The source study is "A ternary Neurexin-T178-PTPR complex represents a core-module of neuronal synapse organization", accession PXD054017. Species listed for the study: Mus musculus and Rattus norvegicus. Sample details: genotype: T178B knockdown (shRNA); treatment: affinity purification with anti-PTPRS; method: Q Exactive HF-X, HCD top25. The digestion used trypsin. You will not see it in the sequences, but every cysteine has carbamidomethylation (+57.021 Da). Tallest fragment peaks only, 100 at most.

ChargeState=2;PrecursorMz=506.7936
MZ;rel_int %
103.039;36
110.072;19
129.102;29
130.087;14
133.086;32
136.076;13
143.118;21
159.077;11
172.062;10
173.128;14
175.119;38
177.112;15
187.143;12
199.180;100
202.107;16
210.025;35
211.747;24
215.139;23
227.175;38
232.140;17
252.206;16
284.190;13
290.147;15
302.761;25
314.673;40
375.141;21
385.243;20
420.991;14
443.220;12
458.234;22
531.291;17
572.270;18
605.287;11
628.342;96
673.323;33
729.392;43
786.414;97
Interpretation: LILTNPEGR
Match confidence: 99%
Modified residues: none | Formula: C44H77N13O14 | Calculated mass: 1011.5713 Da | Precursor mass error: +1.3 ppm | Bond coverage: 6 of 8 | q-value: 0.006 | Neutral mass: 1011.573 Da | Residues the ladder does not order: P6-E7
Identified fragments: 175.119 (y1+), 199.180 (a2+), 227.175 (b2+), 232.140 (y2+), 458.234 (y4+), 572.270 (y5+), 673.323 (y6+), 786.414 (y7+)